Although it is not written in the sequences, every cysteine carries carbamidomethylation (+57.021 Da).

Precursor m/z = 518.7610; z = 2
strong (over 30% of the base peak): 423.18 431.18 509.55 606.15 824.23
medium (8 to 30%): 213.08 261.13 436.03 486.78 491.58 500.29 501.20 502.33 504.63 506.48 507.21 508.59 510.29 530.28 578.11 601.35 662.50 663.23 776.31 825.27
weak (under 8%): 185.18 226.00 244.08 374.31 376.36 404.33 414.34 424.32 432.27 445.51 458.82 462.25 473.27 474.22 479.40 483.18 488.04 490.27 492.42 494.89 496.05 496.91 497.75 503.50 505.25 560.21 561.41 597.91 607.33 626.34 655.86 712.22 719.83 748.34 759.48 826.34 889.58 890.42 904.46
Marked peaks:
y2-NH3 244.08
y2 261.13
y3 374.31
y8++ 423.18
y4 431.18
y4 isotope 432.27
b3 436.03
b4 507.21
p-H2O++ 509.55
y5 530.28
y6 601.35
b5 606.15
b5 isotope 607.33
b6 663.23
b7 776.31
b8 890.42
Proposed sequence: (+27.99)-YPM(+15.99)AVGLNK
Match probability: 0.90
Bonds covered: 7 of 8
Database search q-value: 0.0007
Observed mass: 1035.507 Da

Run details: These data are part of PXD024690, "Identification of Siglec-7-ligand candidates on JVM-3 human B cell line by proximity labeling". Sampled organism(s): Homo sapiens. Sample details: strain: JVM-3; material: cells; treatment: Siglec-7-Fc bait; extract: streptavidin pull-down of proximity-biotinylated proteins. Digestion protease: trypsin. Recorded with CID fragmentation (instrument: LTQ Orbitrap Elite). MS2 resolution: low (0.5 m/z tolerance).